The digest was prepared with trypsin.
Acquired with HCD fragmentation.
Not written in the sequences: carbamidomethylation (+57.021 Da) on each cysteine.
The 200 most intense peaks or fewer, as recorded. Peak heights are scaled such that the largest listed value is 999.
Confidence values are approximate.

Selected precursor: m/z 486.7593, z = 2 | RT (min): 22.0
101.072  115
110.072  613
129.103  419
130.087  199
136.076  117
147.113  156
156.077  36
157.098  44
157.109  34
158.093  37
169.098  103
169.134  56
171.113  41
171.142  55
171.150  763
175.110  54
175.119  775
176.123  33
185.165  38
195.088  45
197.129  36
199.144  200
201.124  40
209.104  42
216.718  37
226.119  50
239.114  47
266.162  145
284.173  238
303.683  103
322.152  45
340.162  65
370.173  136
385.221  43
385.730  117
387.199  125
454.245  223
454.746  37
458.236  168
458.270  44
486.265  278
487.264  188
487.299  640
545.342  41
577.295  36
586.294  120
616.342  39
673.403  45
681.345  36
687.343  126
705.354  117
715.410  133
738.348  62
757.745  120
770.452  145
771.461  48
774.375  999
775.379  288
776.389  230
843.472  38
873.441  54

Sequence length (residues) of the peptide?
9 residues.

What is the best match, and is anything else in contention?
{"VVSTQAPDR": "99%"}

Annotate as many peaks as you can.
  101.072 Imm-Q
  157.109 y1-18
  158.093 y1-17
  169.098 internal-AP
  171.150 a2
  175.119 y1
  176.123 y1 isotope
  199.144 b2
  370.173 y3-17
  387.199 y3
  458.236 y4
  586.294 y5
  687.343 y6
  774.375 y7
  775.379 y7 isotope
  776.389 y7 2nd isotope
  873.441 y8

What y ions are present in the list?
y1, y3, y4, y5, y6, y7 and y8.

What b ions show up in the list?
b2.

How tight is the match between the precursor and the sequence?
The m/z calculates to 486.7591, so the error is +0.5 ppm.

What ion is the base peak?
m/z 774.375 is due to y7, that is, the last 7 residues (STQAPDR), charge 1+.